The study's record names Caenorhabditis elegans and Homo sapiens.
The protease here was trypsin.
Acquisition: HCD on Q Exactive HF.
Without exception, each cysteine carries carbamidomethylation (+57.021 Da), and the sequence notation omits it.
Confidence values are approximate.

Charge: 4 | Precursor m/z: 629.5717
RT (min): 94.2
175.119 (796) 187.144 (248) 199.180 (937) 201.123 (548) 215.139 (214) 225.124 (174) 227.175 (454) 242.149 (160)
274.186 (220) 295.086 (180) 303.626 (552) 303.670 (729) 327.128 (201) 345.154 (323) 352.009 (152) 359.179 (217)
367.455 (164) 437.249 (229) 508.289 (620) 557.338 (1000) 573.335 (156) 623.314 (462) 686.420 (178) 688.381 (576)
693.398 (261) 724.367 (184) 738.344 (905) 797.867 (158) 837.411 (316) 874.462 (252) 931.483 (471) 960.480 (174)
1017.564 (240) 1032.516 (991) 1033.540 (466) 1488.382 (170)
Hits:
1. IIHTDIKPENILMCVDDAYVR (90%)
Elemental formula: C110H179N29O34S2; Precursor error: -1.3 ppm; Intensity explained: 37%; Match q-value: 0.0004; Protein's organism: Homo sapiens; Precursor neutral mass: 2514.258 Da
Annotation:
199.180,a2
738.344,y6
175.119,y1
508.289,y4
623.314,y5
227.175,b2
837.411,y7
693.398,b6
437.249,y3
274.186,y2